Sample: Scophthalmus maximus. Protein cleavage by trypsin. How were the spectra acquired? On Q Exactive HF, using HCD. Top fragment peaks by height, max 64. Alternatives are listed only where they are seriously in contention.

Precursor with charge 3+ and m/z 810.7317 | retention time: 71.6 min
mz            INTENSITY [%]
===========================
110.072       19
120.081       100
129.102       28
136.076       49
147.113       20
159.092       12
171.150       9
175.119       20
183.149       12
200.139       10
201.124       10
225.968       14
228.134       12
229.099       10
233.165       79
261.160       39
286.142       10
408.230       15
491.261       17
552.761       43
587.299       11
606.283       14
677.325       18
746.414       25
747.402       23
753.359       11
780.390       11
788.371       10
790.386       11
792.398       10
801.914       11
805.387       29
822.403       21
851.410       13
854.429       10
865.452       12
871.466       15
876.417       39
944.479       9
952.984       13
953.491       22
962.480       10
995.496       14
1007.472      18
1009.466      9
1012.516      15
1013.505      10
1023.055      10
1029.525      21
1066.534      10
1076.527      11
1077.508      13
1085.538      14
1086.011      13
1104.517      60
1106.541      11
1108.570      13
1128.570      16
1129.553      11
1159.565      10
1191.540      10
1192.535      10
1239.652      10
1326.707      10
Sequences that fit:
1) FLFVDKDFLNSPMAQADWSAK | 99%
PTMs: none; Calculated mass: 2429.1726 Da; Bond coverage: 13 of 20; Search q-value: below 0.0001; Neutral mass: 2429.173 Da; Residues whose order the peaks leave open: F1-L2, V4-D7, L9-N10, W18-A20
Peak assignments: 120.081: imm. F, 129.102: y1-18, 147.113: y1, 159.092: imm. W, 200.139: y2-18, 201.124: y2-17, 228.134: int(LN), 229.099: int(PM), 233.165: a2, 261.160: b2, 408.230: b3, 491.261: y4, 552.761: y10(2+), 606.283: y5, 677.325: y6, 788.371: y7-17, 805.387: y7, 865.452: b7, 876.417: y8, 995.496: b8-17, 1007.472: y9, 1012.516: b8, 1076.527: y19-18(2+), 1085.538: y19(2+), 1104.517: y10, 1108.570: b9-17, 1191.540: y11, 1192.535: y11 M+1, 1239.652: b10